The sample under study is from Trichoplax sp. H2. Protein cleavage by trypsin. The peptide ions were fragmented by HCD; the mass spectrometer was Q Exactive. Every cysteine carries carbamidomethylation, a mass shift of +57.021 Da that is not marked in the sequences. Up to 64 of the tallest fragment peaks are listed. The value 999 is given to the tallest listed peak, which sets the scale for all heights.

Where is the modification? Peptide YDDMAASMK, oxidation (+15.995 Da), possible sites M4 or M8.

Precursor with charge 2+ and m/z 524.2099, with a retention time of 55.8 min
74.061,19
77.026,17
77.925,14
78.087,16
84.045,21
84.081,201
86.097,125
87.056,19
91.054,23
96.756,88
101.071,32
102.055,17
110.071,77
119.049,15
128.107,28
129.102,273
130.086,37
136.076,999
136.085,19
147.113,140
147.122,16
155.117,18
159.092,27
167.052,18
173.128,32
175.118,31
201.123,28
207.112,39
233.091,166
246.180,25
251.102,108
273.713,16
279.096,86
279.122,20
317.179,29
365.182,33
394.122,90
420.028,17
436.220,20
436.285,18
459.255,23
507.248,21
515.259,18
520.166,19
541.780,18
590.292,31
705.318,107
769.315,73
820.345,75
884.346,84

The site is M4, that is, YDDM[+15.9949]AASMK. Checked against y3 at 365.182 and y4 at 436.220: M4 fits, no fit for M8.

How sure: 99%
Ions assigned: 147.113 = y1, 365.182 = y3, 436.220 = y4, 769.315 = y7, 884.346 = y8, 279.096 = b2, 394.122 = b3, 129.102 = y1-H2O, 130.086 = y1-NH3, 590.292 = y6-CH4SO, 705.318 = y7-CH4SO, 820.345 = y8-CH4SO, 251.102 = a2, 84.081 = imm K-NH3, 136.076 = imm Y